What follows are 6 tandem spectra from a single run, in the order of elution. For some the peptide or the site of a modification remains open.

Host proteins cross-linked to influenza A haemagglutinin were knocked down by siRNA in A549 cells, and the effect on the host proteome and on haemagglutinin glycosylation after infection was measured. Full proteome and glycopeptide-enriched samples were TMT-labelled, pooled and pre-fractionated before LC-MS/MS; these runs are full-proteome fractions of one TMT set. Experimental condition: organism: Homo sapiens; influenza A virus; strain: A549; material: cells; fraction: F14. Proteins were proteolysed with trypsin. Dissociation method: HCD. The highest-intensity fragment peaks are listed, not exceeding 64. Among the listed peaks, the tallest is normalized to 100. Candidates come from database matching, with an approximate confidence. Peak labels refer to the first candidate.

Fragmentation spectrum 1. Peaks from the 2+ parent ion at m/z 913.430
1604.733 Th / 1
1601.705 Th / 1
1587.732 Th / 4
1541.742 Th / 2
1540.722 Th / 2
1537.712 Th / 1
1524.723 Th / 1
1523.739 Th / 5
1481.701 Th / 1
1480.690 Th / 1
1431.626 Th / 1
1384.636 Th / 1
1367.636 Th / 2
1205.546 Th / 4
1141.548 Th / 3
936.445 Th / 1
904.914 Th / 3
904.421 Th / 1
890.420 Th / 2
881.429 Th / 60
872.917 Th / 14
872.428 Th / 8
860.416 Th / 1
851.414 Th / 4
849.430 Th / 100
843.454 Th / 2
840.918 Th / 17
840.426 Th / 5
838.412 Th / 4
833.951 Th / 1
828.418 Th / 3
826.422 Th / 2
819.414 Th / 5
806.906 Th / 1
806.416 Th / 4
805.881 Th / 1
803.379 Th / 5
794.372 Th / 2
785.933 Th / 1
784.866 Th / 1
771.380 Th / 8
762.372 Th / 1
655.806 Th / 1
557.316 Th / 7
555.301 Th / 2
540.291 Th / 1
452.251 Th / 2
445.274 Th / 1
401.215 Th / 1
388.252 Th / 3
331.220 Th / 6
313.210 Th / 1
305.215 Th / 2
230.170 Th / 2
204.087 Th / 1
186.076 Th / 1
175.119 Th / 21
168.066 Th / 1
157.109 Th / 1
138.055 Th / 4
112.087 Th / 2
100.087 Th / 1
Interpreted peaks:
y1: 175.119
y2: 331.220
y4: 557.316
y7: 890.420
b1: 452.251
b7: 936.445
y1-18: 157.109
y2-18: 313.210
y4-17: 540.291
y7-64: 826.422
b2-64: 445.274
b10-64: 1205.546
b13-64: 1587.732
prec-64(2+): 881.429
prec-18(2+): 904.421
prec-17(2+): 904.914
imm. R-17: 112.087
whole tag: 305.215
Leading candidate: (+304.21)-M(+15.99)GPSGGEGM(+15.99)EPERR (90%)
Explained intensity: 35%
Protein: LIM and SH3 domain protein 1 (LASP1, Q14847)
Observed mass: 1824.845 Da

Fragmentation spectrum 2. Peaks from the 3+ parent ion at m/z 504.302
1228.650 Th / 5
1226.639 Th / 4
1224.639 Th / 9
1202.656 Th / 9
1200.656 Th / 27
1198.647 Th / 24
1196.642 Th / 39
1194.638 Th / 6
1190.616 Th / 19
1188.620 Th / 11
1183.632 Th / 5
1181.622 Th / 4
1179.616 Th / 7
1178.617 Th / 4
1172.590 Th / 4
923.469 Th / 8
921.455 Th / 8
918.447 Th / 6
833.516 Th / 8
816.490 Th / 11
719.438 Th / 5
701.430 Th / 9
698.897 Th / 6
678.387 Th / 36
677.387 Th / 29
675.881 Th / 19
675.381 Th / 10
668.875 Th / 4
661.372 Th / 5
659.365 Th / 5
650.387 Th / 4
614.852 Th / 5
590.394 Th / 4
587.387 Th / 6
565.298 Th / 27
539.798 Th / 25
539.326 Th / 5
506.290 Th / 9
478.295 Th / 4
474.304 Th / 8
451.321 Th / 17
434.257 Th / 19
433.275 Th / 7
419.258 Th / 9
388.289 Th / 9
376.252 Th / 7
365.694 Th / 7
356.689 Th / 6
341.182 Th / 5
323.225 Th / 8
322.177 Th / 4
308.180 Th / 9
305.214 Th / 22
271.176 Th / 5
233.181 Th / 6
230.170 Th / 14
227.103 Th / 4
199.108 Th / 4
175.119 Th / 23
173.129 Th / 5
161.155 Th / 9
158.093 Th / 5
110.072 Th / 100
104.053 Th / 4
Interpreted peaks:
y1: 451.321
y4: 833.516
y6(2+): 539.326
b1: 434.257
b2: 565.298
b3: 678.387
y2-17: 590.394
y3-17: 719.438
y4-17: 816.490
a3: 650.387
imm. M: 104.053
whole tag: 305.214
Leading candidate: (+304.21)-EMIPERK(+304.21) (80%)
Observed mass: 1509.884 Da

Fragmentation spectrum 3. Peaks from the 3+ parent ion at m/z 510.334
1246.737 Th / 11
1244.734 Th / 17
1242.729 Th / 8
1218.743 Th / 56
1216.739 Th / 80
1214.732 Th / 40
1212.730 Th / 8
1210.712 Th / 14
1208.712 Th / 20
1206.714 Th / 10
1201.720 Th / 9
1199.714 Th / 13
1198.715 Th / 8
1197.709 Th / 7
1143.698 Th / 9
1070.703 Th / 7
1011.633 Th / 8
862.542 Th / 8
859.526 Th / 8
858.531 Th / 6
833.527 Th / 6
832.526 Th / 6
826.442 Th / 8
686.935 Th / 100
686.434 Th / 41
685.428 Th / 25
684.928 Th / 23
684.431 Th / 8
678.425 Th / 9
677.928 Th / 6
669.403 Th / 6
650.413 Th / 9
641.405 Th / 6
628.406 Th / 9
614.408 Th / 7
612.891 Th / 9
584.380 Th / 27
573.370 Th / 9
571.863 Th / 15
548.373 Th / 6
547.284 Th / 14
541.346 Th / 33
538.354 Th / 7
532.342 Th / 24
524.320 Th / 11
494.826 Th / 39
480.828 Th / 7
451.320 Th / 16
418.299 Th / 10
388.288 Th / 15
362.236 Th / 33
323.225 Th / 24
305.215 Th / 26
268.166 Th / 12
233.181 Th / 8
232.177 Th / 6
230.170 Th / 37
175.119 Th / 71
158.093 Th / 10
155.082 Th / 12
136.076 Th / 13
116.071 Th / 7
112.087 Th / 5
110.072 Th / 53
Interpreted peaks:
y1: 175.119
y5: 541.346
y7: 1070.703
y8(2+): 584.380
b1: 362.236
b4(2+): 494.826
b6(2+): 571.863
b7(2+): 628.406
y1-17: 158.093
y5-17: 524.320
internal-PGL: 268.166
imm. R-17: 112.087
whole tag: 305.215
Leading candidate: (+304.21)-GPPK(+304.21)PGLVR (99%)
Explained intensity: 25%
Protein: Transcriptional repressor p66-beta (GATAD2B, Q8WXI9)
Observed mass: 1527.980 Da

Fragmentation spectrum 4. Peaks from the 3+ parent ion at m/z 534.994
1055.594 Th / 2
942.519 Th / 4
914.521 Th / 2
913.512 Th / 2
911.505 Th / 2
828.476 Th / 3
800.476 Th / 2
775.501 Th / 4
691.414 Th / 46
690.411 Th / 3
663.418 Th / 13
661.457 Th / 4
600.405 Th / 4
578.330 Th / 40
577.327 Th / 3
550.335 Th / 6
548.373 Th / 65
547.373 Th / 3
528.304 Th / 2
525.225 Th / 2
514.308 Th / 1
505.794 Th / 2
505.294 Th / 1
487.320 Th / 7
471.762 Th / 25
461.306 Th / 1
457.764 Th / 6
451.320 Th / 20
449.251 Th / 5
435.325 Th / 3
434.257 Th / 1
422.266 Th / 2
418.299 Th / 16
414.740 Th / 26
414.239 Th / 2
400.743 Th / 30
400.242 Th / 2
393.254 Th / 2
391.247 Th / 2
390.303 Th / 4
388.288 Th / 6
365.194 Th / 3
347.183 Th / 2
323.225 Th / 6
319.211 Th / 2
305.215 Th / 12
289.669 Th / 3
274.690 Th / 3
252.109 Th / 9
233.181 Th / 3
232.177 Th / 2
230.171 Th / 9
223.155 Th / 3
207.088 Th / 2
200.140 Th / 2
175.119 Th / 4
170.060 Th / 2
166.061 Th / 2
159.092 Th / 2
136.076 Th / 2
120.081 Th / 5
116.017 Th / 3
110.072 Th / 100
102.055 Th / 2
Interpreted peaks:
y1: 451.320
y2: 548.373
y2(2+): 274.690
y3: 661.457
y4: 775.501
b1: 418.299
b2: 578.330
b3: 691.414
b4: 828.476
b4(2+): 414.740
b5: 942.519
b5(2+): 471.762
b6: 1055.594
b6(2+): 528.304
a1: 390.303
a2: 550.335
a3: 663.418
a4: 800.476
a5: 914.521
internal-HN: 252.109
internal-LHN: 365.194
internal-C(+57.02)LHN: 525.225
imm. H: 110.072
whole tag: 305.215
Leading candidate: (+304.21)-LC(+57.02)LHNLPK(+304.21) (99%)
Explained intensity: 74%
Protein: RNA-binding protein 28 (RBM28, Q9NW13)
Observed mass: 1601.960 Da

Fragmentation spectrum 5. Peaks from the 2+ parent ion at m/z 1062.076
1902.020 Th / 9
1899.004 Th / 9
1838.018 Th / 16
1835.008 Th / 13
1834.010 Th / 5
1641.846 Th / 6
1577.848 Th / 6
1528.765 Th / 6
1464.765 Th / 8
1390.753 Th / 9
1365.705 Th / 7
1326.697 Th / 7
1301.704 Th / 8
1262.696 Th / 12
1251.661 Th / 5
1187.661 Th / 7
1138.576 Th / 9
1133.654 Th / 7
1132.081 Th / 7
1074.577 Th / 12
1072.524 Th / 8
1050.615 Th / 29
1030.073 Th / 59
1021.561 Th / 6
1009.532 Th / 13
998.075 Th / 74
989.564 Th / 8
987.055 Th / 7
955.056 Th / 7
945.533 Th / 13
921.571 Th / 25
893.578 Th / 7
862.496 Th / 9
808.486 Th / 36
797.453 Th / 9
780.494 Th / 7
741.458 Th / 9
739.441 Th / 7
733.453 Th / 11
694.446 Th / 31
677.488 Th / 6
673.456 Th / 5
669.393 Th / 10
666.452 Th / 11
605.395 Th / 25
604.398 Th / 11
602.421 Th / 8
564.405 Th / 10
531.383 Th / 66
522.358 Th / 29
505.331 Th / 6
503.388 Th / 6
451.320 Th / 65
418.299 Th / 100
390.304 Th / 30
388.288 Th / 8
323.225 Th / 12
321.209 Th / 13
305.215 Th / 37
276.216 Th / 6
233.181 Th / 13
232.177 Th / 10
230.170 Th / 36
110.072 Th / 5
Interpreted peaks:
y1: 451.320
y2: 522.358
y3: 669.393
y4: 797.453
b1: 418.299
b2: 531.383
b3: 694.446
b4: 808.486
b5: 921.571
b6: 1050.615
b8: 1326.697
y2-17: 505.331
y3-64: 605.395
y4-64: 733.453
y5-64: 862.496
y6-64: 1009.532
y7-64: 1138.576
y8-64: 1251.661
y9-64: 1365.705
y10-64: 1528.765
y11-64: 1641.846
b7-64: 1133.654
b8-64: 1262.696
b9-64: 1390.753
a1: 390.304
a2: 503.388
a3: 666.452
a4: 780.494
a5: 893.578
prec-64(2+): 1030.073
whole tag: 305.215
Leading candidate: (+304.21)-LLYNLEM(+15.99)EQM(+15.99)AK(+304.21) (99%)
Explained intensity: 64%
Observed mass: 2122.137 Da

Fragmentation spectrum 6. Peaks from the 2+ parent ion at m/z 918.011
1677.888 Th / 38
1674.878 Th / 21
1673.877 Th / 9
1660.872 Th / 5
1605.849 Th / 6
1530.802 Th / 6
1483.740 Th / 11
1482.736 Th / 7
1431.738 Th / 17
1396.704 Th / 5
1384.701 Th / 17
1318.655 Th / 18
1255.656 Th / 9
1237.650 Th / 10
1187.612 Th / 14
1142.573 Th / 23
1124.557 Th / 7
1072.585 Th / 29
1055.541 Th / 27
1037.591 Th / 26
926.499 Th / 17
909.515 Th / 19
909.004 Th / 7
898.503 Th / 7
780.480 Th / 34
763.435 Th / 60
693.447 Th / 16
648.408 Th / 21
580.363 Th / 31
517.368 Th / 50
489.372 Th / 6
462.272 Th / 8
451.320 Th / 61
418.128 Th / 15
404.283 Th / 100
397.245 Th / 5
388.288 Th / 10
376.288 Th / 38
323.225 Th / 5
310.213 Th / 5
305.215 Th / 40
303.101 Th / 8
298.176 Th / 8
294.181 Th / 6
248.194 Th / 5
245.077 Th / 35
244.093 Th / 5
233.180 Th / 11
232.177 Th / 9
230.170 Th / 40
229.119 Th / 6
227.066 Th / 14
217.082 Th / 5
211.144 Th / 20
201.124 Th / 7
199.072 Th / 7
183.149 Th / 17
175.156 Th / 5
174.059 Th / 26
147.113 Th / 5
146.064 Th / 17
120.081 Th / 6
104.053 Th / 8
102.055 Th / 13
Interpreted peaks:
y1: 451.320
y2: 580.363
y3: 693.447
y4: 780.480
y5: 909.515
y6: 1072.585
y7: 1187.612
y8: 1318.655
y9: 1431.738
b1: 404.283
b2: 517.368
b3: 648.408
b4: 763.435
b5: 926.499
b6: 1055.541
b7: 1142.573
b8: 1255.656
b9: 1384.701
b7-18: 1124.557
b8-18: 1237.650
a1: 376.288
a2: 489.372
a5: 898.503
prec-18(2+): 909.004
internal-ES-18: 199.072
internal-SL: 201.124
internal-ES: 217.082
imm. E: 102.055
imm. M: 104.053
whole tag: 305.215
Leading candidate: (+304.21)-VIMDYESLEK(+304.21) (99%)
Explained intensity: 63%
Protein: Purine nucleoside phosphorylase (PNP, P00491)
Observed mass: 1834.007 Da